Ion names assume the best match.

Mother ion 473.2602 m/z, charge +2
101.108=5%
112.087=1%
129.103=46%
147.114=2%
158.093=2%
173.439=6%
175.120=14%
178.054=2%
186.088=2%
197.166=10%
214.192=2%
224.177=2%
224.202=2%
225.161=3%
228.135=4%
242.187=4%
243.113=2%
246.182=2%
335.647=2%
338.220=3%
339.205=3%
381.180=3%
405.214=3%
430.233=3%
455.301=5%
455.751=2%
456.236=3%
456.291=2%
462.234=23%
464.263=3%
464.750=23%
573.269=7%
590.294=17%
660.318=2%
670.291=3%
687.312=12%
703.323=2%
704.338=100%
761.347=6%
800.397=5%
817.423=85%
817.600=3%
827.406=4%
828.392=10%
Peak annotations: 704.338 = y6, 817.423 = y7, 464.750 = precursor-NH3^2, 462.234 = y4, 590.294 = y5, 175.120 = y1, 687.312 = y6-NH3, 573.269 = y5-NH3, 800.397 = y7-NH3, 101.108 = a1, 242.187 = b2, 228.135 = internal-LN, 464.263 = precursor-H2O^2, 339.205 = b3-NH3, 225.161 = b2-NH3, 405.214 = y3, 338.220 = b3-H2O, 224.177 = b2-H2O, 186.088 = internal-QG, 158.093 = y1-NH3, 214.192 = a2, 243.113 = internal-NQ, 112.087 = imm. R-NH3
Top hit: KLNQGTER
Confidence in the match: 0.99
Monoisotopic mass: 944.5039 Da
Precursor mass error: +2.0 ppm
Bonds covered: 6 of 7
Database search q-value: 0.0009
Protein: NADPH--cytochrome P450 reductase (POR, P16435)
Location: 291-298
Neutral mass: 944.506 Da
Stretches of unproven order: T6-E7

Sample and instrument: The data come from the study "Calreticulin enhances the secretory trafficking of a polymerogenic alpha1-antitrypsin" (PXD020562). Organism of origin: Homo sapiens. Conditions of this sample: strain: Huh7.5; material: hepatoma cells; treatment: transfected with eYFP-ATZ; extract: GFP-Trap pull-down of eYFP-ATZ. Proteolytic enzyme: trypsin. The experiment used HCD for fragmentation.